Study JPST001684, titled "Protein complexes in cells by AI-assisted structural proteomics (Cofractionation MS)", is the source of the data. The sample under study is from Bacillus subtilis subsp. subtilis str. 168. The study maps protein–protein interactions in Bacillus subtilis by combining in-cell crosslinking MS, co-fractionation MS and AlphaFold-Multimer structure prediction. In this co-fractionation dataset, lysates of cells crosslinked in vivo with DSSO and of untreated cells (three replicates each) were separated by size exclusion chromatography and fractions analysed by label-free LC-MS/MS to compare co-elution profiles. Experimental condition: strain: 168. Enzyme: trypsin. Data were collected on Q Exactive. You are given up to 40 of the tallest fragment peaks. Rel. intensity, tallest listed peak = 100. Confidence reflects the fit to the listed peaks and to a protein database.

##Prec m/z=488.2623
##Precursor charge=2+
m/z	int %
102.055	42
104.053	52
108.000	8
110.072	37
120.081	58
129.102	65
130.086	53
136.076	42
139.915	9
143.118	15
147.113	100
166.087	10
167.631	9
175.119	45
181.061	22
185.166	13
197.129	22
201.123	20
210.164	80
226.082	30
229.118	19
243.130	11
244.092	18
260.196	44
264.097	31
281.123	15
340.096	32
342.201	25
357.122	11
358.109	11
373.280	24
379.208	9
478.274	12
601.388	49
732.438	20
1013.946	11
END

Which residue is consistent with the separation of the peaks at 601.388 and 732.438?
Subtraction gives 131.050, which matches the residue mass of methionine (M) (131.040).

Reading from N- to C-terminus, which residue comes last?
K = lysine.

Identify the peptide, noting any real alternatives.
#1 ENMLDILK (prob. 0.99)

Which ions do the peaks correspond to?
147.113 -> y(1)+, 129.102 -> y(1)-H2O+, 130.086 -> y(1)-NH3+, 104.053 -> imm M, 601.388 -> y(5)+, 260.196 -> y(2)+, 102.055 -> a(1)+, 226.082 -> b(2)-H2O+, 342.201 -> LDI internal, 373.280 -> y(3)+, 732.438 -> y(6)+, 201.123 -> LD-CO internal, 229.118 -> LD internal, 244.092 -> b(2)+, 357.122 -> b(3)-H2O+, 358.109 -> b(3)-NH3+

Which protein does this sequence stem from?
Uncharacterized protein YrhO (yrhO, O05405), residues 3 to 10.